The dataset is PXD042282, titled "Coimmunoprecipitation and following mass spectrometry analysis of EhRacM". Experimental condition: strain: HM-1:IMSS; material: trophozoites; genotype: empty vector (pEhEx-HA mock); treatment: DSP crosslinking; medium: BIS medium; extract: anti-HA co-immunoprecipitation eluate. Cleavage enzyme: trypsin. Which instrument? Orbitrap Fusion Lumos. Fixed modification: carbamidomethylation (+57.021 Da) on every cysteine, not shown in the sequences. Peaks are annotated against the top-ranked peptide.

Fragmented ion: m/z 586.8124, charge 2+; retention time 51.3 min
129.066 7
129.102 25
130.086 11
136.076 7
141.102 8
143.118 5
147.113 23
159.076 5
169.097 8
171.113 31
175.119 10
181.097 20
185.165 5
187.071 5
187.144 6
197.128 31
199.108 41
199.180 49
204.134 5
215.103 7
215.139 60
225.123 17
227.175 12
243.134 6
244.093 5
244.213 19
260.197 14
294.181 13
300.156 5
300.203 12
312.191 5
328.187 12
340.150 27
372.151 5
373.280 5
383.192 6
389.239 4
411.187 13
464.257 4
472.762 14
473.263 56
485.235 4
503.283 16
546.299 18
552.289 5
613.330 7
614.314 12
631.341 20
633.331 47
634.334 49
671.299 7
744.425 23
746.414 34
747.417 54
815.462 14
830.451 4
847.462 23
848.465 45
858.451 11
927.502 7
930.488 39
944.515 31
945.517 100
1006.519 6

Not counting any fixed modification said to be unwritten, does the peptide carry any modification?
None.

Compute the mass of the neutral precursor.
Result 1171.610 Da; calc: (m/z − 1.00728) × 2.

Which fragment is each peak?
147.113	y1 +K
260.197	y2 +I
389.239	y3 +E
503.283	y4 +N
631.341	y5 +Q
744.425	y6 +L
815.462	y7 +A
930.488	y8 +D
243.134	b2 +EI
129.102	y1-H2O
130.086	y1-NH3
613.330	y5-H2O
614.314	y5-NH3
225.123	b2-H2O
340.150	b3-H2O
411.187	b4-H2O
215.139	a2
300.156	internal IDA
372.151	internal QNE
485.235	internal LQNE

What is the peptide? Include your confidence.
EIDALQNEIK
Est. probability: 0.99
Probable second peptide in the scan: IIPTISGTVNR, 2+, precursor 585.85. Ions: y1 175.119, b2 227.175, y5 546.299, y6 633.331, y7 746.414, y8 847.462, y9 944.515